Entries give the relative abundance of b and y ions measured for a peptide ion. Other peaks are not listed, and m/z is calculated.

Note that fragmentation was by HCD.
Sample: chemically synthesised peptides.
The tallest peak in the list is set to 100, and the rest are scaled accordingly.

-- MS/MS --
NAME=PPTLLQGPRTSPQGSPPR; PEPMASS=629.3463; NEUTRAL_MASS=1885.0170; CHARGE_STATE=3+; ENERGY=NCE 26
618.826/33 y12++; 623.351/33 b12++; 846.463/33 y16++; 894.989/100 y17++

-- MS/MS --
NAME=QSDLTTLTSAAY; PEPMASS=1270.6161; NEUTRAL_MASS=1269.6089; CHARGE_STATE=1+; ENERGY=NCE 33
182.081/11 y1; 216.098/29 b2; 253.118/12 y2; 331.125/100 b3; 444.209/86 b4;
545.257/70 b5; 646.304/57 b6; 860.436/21 b8; 947.468/14 b9

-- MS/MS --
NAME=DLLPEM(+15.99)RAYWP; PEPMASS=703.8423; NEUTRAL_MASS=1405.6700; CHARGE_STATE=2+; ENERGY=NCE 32
116.071/100 y1; 229.118/69 b2; 302.150/18 y2; 342.202/10 b3; 533.245/25 y8++;
589.787/5 y9++; 646.311/3 b10++; 692.352/2 y5; 839.387/3 y6; 942.471/3 b8;
968.429/2 y7; 1065.482/31 y8; 1105.535/14 b9; 1178.566/2 y9; 1291.614/8 b10

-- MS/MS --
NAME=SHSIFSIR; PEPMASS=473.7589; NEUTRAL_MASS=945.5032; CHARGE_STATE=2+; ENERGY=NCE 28
175.119/8 y1; 225.098/80 b2; 288.203/1 y2; 312.130/13 b3; 375.235/4 y3;
425.214/2 b4; 430.243/23 y7++; 522.303/16 y4; 572.283/1 b5; 635.388/24 y5;
722.420/100 y6

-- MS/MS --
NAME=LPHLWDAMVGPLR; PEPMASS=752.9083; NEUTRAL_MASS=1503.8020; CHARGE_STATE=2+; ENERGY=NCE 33
175.119/13 y1; 211.144/8 b2; 288.203/2 y2; 348.203/39 b3; 385.256/5 y3;
442.277/14 y4; 461.287/13 b4; 541.346/8 y5; 647.366/2 b5; 647.840/64 y11++;
672.386/8 y6; 696.366/24 y12++; 743.423/41 y7; 762.393/2 b6; 833.430/2 b7;
858.450/33 y8; 964.471/1 b8; 1044.530/100 y9; 1120.561/1 b10; 1157.614/54 y10;
1294.672/22 y11; 1391.725/1 y12